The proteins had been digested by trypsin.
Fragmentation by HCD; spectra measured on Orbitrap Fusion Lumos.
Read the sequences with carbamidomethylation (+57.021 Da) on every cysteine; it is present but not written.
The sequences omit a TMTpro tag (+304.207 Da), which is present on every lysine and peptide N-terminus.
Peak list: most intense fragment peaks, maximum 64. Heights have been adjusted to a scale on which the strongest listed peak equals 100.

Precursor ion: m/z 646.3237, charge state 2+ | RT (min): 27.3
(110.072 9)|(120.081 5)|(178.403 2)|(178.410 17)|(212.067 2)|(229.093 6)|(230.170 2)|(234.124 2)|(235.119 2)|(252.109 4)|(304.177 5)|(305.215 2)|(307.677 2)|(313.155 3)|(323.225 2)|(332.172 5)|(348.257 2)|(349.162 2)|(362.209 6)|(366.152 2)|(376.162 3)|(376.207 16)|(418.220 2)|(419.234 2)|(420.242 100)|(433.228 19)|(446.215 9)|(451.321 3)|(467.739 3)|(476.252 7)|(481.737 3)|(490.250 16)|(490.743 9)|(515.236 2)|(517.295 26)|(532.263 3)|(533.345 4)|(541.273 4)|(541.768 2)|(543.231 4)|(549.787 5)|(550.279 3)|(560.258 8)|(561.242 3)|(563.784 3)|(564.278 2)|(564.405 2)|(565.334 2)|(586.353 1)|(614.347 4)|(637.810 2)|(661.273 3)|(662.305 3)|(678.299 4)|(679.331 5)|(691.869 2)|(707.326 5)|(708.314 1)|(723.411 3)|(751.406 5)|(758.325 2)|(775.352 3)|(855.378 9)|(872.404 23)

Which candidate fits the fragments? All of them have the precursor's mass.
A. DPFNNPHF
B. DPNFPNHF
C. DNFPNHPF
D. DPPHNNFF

D: DPPHNNFF.

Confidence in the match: 99%
Explained peaks: imm. H 110.072; imm. F 120.081; NN internal 229.093; PH internal 235.119; HN internal 252.109; cleaved tag 305.215; y2+ 313.155; PPH internal 332.172; PHN internal 349.162; HNN internal 366.152; NNF internal 376.162; b4++ 376.207; b1+ 420.242; b5++ 433.228; PPHN internal 446.215; b6-NH3++ 481.737; b6++ 490.250; b2+ 517.295; PPHNN internal 560.258; b7++ 563.784; a3+ 586.353; b3+ 614.347; precursor-NH3++ 637.810; y5-NH3+ 661.273; y5+ 678.299; PPHNNF internal 707.326; a4+ 723.411; b4+ 751.406; y6-NH3+ 758.325; y6+ 775.352; y7-NH3+ 855.378; y7+ 872.404